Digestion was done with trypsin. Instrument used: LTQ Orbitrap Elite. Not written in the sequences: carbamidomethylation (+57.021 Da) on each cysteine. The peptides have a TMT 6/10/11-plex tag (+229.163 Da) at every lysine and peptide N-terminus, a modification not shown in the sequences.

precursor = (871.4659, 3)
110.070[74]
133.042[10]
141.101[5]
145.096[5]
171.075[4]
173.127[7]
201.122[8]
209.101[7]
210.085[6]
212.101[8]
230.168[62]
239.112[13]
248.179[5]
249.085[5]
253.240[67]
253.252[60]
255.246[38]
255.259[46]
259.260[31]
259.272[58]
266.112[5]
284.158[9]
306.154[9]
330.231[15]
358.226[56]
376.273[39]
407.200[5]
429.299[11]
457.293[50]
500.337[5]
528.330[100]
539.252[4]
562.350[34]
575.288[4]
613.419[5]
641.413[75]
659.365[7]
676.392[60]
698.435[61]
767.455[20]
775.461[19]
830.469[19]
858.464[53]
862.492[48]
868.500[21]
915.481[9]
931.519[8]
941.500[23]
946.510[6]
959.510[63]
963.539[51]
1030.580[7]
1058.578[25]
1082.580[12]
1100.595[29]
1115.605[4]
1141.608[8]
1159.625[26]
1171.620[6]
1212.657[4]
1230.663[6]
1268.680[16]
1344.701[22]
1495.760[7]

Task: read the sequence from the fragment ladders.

Precursor at m/z 871.4659 and 3+, hence neutral mass 2611.376 Da.

From the C-terminus, the y series, with water plus one proton (19.018) as its origin:
y1 376.273: +357.255 = K(+229.16)
y2 562.350: +186.077 = W
y3 676.392: +114.042 = N
y4 775.461: +99.069 = V
y5 862.492: +87.031 = S
y6 963.539: +101.047 = T
y7 1100.595: +137.056 = H
y9 1268.680: +168.085 = perhaps A + P (order unknown)
The gap from the last y ion to the whole peptide (MH+) is 1343.70, which corresponds to an unresolved gap

b series, N-terminal residue first, counted from a proton (1.007):
b1 358.226: +357.219 = Q with the terminal +229.16
b2 457.293: +99.067 = V
b3 528.330: +71.037 = A
b4 641.413: +113.083 = L/I
b5 698.435: +57.022 = G
b6 858.464: +160.029 = C(+57.02)
b7 959.510: +101.046 = T
b8 1058.578: +99.068 = V
b9 1159.625: +101.047 = T
b10 1230.663: +71.038 = A
b11 1344.701: +114.038 = N

That gives QVALGCTVTAN(168.085 Da)HTSVNWK; these steps do not settle the rest. L is written for L/I.

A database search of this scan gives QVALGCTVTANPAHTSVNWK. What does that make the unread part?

PA accounts for the 168.085 gap (calc. 168.090).
Total: 2611.395 Da calculated, 2611.376 Da from the precursor.

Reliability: firm
Ion assignments: immonium H at 110.070, immonium C(cam) at 133.042, int(TV-CO) at 173.127, int(TV) at 201.122, int(AH) at 209.101, int(NP) at 212.101, intact tag at 230.168, int(HT) at 239.112, int(PAH) at 306.154, a1 at 330.231, b1 at 358.226, y1 at 376.273, int(PAHT) at 407.200, a2 at 429.299, b2 at 457.293, a3 at 500.337, b3 at 528.330, y2 at 562.350, a4 at 613.419, b4 at 641.413, y3-NH3 at 659.365, y3 at 676.392, b5 at 698.435, y4 at 775.461, a6 at 830.469, b6 at 858.464, y5 at 862.492, a7 at 931.519, b7-H2O at 941.500, y6-NH3 at 946.510, b7 at 959.510, y6 at 963.539, a8 at 1030.580, b8 at 1058.578, y7-H2O at 1082.580, y7 at 1100.595, b9-H2O at 1141.608, b9 at 1159.625, b10-H2O at 1212.657, b10 at 1230.663, y9 at 1268.680, b11 at 1344.701, b13-NH3 at 1495.760